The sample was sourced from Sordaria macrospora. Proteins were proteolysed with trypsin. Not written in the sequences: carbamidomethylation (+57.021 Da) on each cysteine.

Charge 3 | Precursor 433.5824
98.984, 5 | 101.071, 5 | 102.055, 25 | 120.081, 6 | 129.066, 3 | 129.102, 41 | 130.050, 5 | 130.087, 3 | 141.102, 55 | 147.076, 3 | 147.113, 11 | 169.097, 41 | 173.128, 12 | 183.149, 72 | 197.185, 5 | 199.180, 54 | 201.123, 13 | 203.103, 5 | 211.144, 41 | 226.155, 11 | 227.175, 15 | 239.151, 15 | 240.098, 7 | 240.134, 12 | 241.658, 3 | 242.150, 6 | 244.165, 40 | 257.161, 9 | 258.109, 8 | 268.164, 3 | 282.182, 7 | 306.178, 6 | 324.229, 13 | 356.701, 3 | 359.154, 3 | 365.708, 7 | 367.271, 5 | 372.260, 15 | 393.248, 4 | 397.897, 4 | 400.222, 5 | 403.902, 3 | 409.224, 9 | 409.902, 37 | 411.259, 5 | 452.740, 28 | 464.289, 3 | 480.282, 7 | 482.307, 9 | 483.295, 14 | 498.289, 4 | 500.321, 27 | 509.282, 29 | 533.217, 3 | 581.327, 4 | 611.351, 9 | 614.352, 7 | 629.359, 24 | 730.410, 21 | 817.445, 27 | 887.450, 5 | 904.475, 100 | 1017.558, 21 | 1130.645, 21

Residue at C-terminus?
Lysine, written K.

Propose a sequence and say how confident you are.
APIISSTEQKPK - high

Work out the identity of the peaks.
immonium Q 101.071
immonium E 102.055
y1-H2O 129.102
y1-NH3 130.087
a2 141.102
y1 147.113
b2 169.097
IS-CO internal 173.128
PI-CO internal 183.149
II-CO internal 199.180
IS internal 201.123
PI internal 211.144
y2-H2O 226.155
II internal 227.175
EQ-H2O internal 240.098
y4-NH3²⁺ 242.150
y2 244.165
QK internal 257.161
EQ internal 258.109
b3 282.182
y5-H2O²⁺ 306.178
PII internal 324.229
y6-H2O²⁺ 356.701
TEQ internal 359.154
y6²⁺ 365.708
y3 372.260
y7-H2O²⁺ 400.222
y7²⁺ 409.224
y11³⁺ 409.902
PIIS internal 411.259
y8²⁺ 452.740
b5-H2O 464.289
y4-H2O 482.307
y4-NH3 483.295
PIISS internal 498.289
y4 500.321
y9²⁺ 509.282
y5-H2O 611.351
y11²⁺ 614.352
y5 629.359
y6 730.410
y7 817.445
y8-NH3 887.450
y8 904.475
y9 1017.558
y10 1130.645